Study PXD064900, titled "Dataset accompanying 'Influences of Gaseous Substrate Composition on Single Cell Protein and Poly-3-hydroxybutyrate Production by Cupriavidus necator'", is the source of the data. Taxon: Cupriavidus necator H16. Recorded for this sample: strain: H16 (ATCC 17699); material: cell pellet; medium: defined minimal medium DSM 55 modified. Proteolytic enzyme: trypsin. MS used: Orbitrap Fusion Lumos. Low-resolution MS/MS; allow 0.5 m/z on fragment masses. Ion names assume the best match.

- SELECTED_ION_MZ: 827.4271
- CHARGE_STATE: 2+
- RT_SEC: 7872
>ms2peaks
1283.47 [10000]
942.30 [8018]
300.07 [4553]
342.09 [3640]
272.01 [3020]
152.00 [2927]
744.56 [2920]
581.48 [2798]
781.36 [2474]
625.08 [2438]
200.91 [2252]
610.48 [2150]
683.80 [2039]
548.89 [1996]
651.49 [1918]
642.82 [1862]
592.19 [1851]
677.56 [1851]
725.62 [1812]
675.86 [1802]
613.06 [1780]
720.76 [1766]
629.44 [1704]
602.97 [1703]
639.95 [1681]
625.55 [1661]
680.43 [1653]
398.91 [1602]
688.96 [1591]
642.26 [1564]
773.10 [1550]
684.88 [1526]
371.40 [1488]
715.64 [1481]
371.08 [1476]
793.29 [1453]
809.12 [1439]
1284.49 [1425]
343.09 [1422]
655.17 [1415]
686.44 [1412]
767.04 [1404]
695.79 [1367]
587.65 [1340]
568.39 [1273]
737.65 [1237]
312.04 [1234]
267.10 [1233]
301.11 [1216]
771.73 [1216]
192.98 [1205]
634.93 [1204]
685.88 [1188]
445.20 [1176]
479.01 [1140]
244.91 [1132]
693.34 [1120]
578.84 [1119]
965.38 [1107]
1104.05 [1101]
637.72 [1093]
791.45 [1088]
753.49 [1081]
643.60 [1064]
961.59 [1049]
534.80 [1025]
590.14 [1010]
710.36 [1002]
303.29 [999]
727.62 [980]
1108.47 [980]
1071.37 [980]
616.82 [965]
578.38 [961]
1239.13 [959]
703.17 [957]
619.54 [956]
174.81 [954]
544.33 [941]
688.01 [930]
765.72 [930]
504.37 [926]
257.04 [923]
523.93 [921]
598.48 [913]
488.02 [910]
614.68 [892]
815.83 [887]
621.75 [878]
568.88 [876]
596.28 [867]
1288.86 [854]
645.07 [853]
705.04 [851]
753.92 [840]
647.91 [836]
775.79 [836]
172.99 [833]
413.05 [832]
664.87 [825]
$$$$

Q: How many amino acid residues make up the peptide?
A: A total of 15 residues.

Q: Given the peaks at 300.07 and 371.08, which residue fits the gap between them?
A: Gap: 71.01 | Match: alanine (A) | Residue mass: 71.04

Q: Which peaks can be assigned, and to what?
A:
942.30 y8
1071.37 y9
1283.47 y11
642.26 y11²⁺
200.91 b2
300.07 b3
371.08 b4
809.12 b8
172.99 a2
272.01 y2 or a3
1284.49 y11 isotope

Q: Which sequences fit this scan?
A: AEVAPDEPFAELLPR [0.99]